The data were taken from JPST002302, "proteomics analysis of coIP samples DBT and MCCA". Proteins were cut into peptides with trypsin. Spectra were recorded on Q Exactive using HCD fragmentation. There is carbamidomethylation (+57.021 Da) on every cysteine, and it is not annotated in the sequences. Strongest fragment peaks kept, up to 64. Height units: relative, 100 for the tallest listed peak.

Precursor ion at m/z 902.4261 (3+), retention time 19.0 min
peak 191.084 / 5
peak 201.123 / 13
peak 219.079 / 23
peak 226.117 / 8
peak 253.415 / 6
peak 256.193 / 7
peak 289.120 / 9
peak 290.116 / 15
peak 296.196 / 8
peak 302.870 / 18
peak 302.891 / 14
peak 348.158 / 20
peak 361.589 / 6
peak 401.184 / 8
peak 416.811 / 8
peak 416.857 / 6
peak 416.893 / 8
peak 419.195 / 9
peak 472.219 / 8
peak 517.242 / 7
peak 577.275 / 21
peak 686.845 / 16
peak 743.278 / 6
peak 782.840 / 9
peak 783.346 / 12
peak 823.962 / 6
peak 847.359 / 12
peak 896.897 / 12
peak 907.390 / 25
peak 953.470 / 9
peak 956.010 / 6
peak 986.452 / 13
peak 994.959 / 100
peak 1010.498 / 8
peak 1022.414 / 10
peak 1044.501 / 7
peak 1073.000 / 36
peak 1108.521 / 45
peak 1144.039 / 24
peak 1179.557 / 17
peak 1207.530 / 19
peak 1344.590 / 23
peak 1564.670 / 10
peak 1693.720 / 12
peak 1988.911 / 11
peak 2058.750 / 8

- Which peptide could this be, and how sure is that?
  #1 SIM[+15.9949]AAAGVPVVEGYHGKDQSDQ[+0.9840]CLR | 95%

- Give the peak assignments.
  191.084 M[+15.9949]A-CO internal
201.123 b2+
219.079 M[+15.9949]A internal
290.116 M[+15.9949]AA internal
296.196 VPV internal
348.158 b3+
401.184 b4-H2O+
419.195 b4+
472.219 b5-H2O+
577.275 y4+
782.840 y13++
783.346 y13++ 13C
847.359 y14++
896.897 y15++
907.390 y7+
986.452 y17-NH3++
994.959 y17++
1022.414 y8+
1044.501 y18++
1073.000 y19++
1108.521 y20++
1144.039 y21++
1179.557 y22++
1207.530 y10+
1344.590 y11+
1564.670 y13+
1693.720 y14+
1988.911 y17+

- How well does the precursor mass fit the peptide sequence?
  -0.7 ppm, based on a calculated m/z of 902.4268.